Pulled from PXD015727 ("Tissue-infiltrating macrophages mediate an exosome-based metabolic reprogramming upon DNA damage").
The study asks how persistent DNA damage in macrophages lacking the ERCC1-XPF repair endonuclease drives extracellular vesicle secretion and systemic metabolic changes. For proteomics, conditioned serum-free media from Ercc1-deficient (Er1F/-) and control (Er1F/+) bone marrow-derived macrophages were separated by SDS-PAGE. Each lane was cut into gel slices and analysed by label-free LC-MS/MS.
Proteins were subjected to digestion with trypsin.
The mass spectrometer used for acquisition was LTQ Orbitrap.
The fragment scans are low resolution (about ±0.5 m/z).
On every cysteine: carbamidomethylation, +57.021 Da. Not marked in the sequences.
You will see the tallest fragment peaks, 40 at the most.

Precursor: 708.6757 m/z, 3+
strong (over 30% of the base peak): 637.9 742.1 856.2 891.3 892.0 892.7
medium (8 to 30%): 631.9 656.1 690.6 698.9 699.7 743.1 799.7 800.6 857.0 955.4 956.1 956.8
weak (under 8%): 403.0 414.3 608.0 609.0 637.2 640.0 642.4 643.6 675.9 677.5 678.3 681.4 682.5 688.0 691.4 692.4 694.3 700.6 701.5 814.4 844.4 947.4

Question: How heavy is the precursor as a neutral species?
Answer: 2123.005 Da, found by subtracting 1.00728 from the m/z and multiplying the difference by 3.

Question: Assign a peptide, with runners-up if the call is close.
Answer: TIKALDGDFTEENRAQCR
Conf.: very strong, 99%
Not ruled out: none

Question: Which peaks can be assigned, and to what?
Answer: y5 = 690.6; y6^2 = 403.0; y10^2 = 656.1; y12^2 = 742.1; y13^2 = 799.7; y14^2 = 856.2; y15^2 = 891.3; y16^2 = 955.4; b4 = 414.3; b7 = 699.7; y5 iso1 = 691.4; b7 iso1 = 700.6

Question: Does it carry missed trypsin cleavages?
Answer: 2 found, after K3 and R14.

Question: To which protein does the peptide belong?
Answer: Talin-1 (Tln1, P26039), residues 1542 to 1559.